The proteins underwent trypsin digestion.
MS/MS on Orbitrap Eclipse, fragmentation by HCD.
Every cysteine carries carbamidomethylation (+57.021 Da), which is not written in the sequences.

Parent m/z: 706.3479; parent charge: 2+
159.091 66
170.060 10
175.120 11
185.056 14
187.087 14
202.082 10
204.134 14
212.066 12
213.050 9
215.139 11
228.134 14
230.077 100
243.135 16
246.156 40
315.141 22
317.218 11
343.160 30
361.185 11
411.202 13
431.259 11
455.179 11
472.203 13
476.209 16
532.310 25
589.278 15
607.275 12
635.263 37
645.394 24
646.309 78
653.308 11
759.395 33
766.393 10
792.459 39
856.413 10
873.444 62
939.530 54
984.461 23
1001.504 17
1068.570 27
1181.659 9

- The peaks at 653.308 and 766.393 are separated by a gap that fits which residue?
  Subtraction gives 113.085, which matches the residue mass of leucine or isoleucine (L/I) (113.084).

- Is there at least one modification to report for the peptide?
  Modified: yes (cyclisation to pyroglutamate on the N-terminus).

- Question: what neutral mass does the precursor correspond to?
  The neutral mass is 1410.681 Da, from (m/z − 1.00728) × 2.

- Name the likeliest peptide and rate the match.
  (pyro)-QIWQNLGLDDAR, secure, 99%

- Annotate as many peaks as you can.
  y1 +R = 175.120 | y2 +A = 246.156 | y3 +D = 361.185 | y4 +D = 476.209 | y6 +GL = 646.309 | y7 +L = 759.395 | y8 +N = 873.444 | y9 +Q = 1001.504 | b3 +(pyro)-QIW = 411.202 | b5 +QN = 653.308 | b6 +L = 766.393 | y8-NH3 = 856.413 | y9-NH3 = 984.461 | int. NL = 228.134 | imm. W = 159.091
Likely also present: DNLEFFLTNLGK (2+), giving y2 = 204.134 | b2 = 230.077 | y3 = 317.218 | b3 = 343.160 | y4 = 431.259 | b4 = 472.203 | y5 = 532.310 | y6 = 645.394 | y7 = 792.459 | y8 = 939.530 | y9 = 1068.570 | y10 = 1181.659